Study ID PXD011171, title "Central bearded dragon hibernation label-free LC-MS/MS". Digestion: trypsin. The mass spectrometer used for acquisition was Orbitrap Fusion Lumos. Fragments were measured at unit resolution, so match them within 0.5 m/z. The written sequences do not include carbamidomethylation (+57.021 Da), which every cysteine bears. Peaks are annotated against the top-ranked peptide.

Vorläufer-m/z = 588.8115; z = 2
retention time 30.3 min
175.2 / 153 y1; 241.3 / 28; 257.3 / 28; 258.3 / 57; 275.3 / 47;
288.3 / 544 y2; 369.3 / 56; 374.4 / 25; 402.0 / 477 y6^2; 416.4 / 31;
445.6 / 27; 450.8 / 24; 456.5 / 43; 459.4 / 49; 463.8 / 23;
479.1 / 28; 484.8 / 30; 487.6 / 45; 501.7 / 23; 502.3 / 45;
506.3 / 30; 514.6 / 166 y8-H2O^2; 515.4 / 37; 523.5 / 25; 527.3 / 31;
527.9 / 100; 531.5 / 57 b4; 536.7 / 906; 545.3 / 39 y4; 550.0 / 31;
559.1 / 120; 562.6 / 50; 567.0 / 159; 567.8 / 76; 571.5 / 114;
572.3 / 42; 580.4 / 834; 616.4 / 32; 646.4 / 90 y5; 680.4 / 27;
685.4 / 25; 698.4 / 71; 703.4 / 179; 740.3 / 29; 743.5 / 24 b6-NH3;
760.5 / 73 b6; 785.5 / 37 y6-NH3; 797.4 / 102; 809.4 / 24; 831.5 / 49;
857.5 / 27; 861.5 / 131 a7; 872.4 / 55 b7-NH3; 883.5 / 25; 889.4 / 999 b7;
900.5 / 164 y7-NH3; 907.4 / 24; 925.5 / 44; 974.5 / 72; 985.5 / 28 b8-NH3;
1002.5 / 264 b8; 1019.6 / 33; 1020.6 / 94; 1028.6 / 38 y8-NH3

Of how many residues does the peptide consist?
9 residues long.

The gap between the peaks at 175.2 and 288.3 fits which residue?
The difference is 113.1, which corresponds to leucine or isoleucine (L/I), residue mass 113.1.

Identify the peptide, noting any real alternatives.
1) MKDRTQELR: high

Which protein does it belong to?
Syntaxin-1B (STX1B, A0A6J0UUL9), residues 1 to 9.

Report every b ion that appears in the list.
b4, b6, b7 and b8.